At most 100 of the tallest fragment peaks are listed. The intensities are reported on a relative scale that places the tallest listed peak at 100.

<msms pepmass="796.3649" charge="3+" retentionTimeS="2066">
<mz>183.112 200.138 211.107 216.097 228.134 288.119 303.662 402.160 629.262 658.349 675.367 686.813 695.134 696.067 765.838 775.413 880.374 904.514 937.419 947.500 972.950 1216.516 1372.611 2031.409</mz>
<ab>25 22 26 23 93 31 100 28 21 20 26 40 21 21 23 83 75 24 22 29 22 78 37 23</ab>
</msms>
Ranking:
1. INTDAIDNSAGVDC(+57.02)SDHEVNIK (prob. 0.60)
Neutral mass: 2386.073 Da
Peaks accounted for: a2+ (200.138) | b2-NH3+ (211.107) | int. NT (216.097) | b2+ (228.134) | int. TDA (288.119) | int. NTDA (402.160) | y12++ (686.813) | y14++ (765.838) | y16++ (880.374) | y10+ (1216.516) | y12+ (1372.611)

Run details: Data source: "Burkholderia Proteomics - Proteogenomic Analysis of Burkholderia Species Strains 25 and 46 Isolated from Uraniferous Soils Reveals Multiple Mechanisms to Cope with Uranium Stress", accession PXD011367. Derived from Burkholderia sp. H5.7(2011). Sample details: strain: SRS-46; genome: SAMN08567954; material: cells; treatment: uranyl nitrate; dose: 1000 µM uranium; time: 1 day; medium: 4 M medium with 0.04% yeast extract. The digestion used trypsin. Spectra were acquired on Q Exactive.